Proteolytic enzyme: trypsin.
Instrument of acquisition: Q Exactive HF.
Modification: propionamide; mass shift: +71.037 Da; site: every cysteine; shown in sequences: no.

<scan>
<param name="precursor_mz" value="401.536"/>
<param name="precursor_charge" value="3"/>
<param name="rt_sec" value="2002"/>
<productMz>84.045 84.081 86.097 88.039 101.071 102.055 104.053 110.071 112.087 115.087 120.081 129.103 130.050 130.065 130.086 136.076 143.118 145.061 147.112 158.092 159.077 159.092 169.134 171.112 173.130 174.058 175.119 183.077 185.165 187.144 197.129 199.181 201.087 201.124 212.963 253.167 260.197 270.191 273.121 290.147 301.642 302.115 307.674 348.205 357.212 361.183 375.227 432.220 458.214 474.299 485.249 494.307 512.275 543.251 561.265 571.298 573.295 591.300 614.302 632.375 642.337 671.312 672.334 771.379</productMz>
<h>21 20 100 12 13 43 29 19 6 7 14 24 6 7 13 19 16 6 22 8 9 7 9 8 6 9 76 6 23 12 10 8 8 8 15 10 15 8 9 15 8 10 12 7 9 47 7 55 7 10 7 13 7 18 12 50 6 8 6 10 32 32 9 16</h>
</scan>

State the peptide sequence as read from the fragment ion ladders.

From precursor m/z 401.536 and charge 3+, the neutral mass comes to 1201.586 Da.

In the y series, reading runs from the C-terminus and begins at water plus a proton (19.018):
y1 175.119: +156.101 = R
y2 290.147: +115.028 = D
y3 361.183: +71.036 = A
y4 432.220: +71.037 = A
y5 561.265: +129.045 = E
Gap between the last y ion and the whole peptide (MH+): 641.33 = an unread stretch

Starting from a proton (1.007), the b series reads from the N-terminus:
b2 270.191: +269.184 = a gap that could be L/I + R
b4 571.298: +301.107 = a gap that could be D + W
b5 642.337: +71.039 = A
b6 771.379: +129.042 = E

Partial sequence: (269.184 Da)(301.107 Da)AEAADR.

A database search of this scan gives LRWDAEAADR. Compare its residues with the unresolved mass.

269.184 Da is LR, whose residues add up to 269.185.
301.107 Da is WD, whose residues add up to 301.106.
Whole peptide: calculated 1201.584 Da, measured 1201.586.

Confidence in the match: confident, 99%
Assigned peaks: 175.119: y1, 290.147: y2, 361.183: y3, 432.220: y4, 561.265: y5, 270.191: b2, 571.298: b4, 642.337: b5, 771.379: b6, 158.092: y1-NH3, 273.121: y2-NH3, 543.251: y5-H2O, 253.167: b2-NH3, 183.077: internal AE-H2O, 201.087: internal AE, 302.115: internal WD, 458.214: internal RWD, 84.045: imm E-H2O, 86.097: imm L/I, 88.039: imm D, 102.055: imm E, 112.087: imm R-NH3, 159.092: imm W